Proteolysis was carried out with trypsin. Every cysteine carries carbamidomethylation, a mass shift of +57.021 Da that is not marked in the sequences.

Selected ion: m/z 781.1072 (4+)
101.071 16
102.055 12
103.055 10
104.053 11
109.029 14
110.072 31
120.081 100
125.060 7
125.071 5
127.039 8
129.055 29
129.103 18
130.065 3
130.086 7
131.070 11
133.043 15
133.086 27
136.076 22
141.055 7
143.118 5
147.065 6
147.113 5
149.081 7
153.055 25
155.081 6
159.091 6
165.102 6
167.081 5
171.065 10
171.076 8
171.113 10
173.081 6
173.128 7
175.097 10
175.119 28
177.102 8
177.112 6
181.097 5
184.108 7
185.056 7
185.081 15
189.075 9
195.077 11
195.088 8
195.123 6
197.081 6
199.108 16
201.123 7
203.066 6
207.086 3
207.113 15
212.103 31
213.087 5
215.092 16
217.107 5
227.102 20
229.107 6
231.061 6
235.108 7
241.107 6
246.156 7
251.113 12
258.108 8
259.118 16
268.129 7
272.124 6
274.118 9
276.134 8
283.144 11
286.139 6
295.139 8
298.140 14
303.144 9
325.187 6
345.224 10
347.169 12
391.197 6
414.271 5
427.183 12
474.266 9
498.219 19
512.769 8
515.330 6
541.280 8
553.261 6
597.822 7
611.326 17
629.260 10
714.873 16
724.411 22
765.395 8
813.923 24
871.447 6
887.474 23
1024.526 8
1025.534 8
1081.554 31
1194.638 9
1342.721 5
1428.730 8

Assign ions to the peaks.
immonium F	120.081
immonium H	110.072
int. NP	212.103
y9	1081.554
y1	175.119
y14 2+	813.923
y7	887.474
immonium Y	136.076
y6	724.411
b2	227.102
b5	498.219
y5	611.326
y12 2+	714.873
a2	199.108
immonium Q	101.071
immonium C(cam)	133.043
int. SF-CO	207.113
b3	298.140
b4	427.183
immonium E	102.055
immonium M	104.053
b6	629.260
y3	345.224
int. LG	171.113
y10	1194.638
y4	474.266
y9 2+	541.280
int. FQ	276.134
y8 2+	512.769
y13 2+	765.395
y12	1428.730
y8 M+1	1025.534
y8	1024.526
int. GH	195.088
int. QE	258.108
y10 2+	597.822
y2	246.156
int. PTS-H2O	268.129
int. NP-CO	184.108
int. SF	235.108
int. AEA	272.124
int. PTS	286.139
int. LG-CO	143.118

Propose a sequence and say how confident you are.
PEAEAMCTSFQENPTSFLGHYLHEVAR (99%)

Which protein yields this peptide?
Albumin (Alb, P02770), residues 142 to 168.

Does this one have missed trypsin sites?
No missed cleavages.